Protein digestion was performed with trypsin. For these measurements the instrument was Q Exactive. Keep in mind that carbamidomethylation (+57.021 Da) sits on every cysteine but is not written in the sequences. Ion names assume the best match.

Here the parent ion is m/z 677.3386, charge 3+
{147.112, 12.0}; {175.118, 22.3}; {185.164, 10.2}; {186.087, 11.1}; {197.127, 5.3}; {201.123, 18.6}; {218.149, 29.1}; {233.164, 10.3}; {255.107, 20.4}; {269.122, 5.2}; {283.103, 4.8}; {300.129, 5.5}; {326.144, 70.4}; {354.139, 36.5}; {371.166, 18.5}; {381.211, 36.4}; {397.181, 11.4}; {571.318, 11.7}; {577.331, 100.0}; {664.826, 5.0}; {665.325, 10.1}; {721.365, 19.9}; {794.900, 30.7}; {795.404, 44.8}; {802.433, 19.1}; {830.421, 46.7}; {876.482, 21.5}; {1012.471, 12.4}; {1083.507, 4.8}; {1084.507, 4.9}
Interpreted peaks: 147.112 is y1, 186.087 is b3, 197.127 is PV internal, 201.123 is y2-NH3, 218.149 is y2, 283.103 is b4-NH3, 300.129 is b4, 354.139 is b5-NH3, 371.166 is b5, 381.211 is y3, 577.331 is y5, 664.826 is y12++, 721.365 is y13++, 794.900 is y14++, 795.404 is y14++ 13C, 830.421 is y15++, 876.482 is y8
Peptide call: AGGNAAFIDAEHALDPVYAK (near certain)
Modifications: none; Cleavages seen: 11 of 19; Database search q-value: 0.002; Order taken from the database: A1-G3, D9-H12, A13-D15, P16-V17